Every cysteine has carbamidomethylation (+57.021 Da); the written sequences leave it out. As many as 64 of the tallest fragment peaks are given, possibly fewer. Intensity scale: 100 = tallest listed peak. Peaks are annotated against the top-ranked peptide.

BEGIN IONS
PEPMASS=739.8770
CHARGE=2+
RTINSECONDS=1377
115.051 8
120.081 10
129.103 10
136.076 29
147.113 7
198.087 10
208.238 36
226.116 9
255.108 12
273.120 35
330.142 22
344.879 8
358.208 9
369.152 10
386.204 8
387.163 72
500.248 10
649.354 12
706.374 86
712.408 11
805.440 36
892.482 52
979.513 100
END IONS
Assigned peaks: 147.113 y1 +K | 649.354 y7 | 706.374 y8 +G | 805.440 y9 +V | 892.482 y10 +S | 979.513 y11 +S | 115.051 b1 +[Carbamyl]-A | 273.120 b3 +TG | 330.142 b4 +G | 387.163 b5 +G | 500.248 b6 +L | 129.103 y1-H2O | 198.087 b2-H2O | 255.108 b3-H2O | 369.152 b5-H2O
Candidate: [Carbamyl]-ATGGGLSSVGGGSSTIK (confidence 0.90)
Mods: carbamylation on the N-terminus; Chemical formula: C59H103N19O25; Error: +1.5 ppm; Bonds covered: 10 of 16; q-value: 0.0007; Protein match: Keratin, type II cytoskeletal 6B (KRT6B, P04259); Residues: 534-550

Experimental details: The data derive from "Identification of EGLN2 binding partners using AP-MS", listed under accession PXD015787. Taxon: Homo sapiens. Conditions of this sample: material: cell lysate GST pull-down; extract: GST affinity purification, tryptic peptides. The sample was digested using trypsin. Precursors were fragmented using HCD; instrument: Q Exactive.